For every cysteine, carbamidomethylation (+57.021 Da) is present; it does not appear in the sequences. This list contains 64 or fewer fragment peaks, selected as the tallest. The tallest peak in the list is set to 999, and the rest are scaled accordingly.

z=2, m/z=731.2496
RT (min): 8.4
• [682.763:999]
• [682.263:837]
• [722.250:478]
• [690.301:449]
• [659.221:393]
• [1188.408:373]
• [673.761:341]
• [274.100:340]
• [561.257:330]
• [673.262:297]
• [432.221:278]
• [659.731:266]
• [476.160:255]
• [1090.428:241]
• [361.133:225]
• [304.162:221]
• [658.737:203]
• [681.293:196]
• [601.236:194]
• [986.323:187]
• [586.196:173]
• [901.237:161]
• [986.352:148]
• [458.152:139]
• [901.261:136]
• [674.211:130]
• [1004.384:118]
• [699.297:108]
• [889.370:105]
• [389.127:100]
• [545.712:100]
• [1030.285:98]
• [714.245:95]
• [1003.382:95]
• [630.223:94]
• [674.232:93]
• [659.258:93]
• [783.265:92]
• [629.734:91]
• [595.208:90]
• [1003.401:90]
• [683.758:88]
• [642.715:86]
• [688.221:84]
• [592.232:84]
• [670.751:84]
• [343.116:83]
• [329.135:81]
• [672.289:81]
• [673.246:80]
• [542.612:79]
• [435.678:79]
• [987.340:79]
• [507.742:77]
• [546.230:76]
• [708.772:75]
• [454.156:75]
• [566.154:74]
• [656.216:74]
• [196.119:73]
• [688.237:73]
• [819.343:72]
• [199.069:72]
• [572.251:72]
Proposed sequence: SGESDS[Phospho]EEEQER, probability 99%
PTMs: phosphorylation on S6; Chemical formula: C51H81N16O32P; Matched intensity: 63%; Cleavages seen: 9 of 11; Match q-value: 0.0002; Protein: RNA-binding protein 10 (RBM10, P98175); Termini: one end was not made by the enzyme; Order not fixed by the main ion series: S1-G2, E11-R12
Peak labels:
b3	274.100
y2	304.162
b4-H2O	343.116
b4	361.133
internal GESD	389.127
y3	432.221
b5-H2O	458.152
b5	476.160
y9-H3PO4++	545.712
y4	561.257
y9-NH3++	586.196
y10++	659.221
y5-H2O	672.289
y5-NH3	673.262
b7-H3PO4	674.232
precursor-H3PO4++	682.263
precursor-H3PO4++ isotope	682.763
y5	690.301
precursor-H2O++	722.250
y6	819.343
b8	901.237
y7	986.352
y8-H3PO4	1003.401
b9	1030.285
y9-H3PO4	1090.428
y9	1188.408

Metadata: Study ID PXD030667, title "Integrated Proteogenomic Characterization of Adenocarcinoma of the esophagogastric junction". Organism: Homo sapiens. Protein cleavage by trypsin. These spectra were measured on autoflex.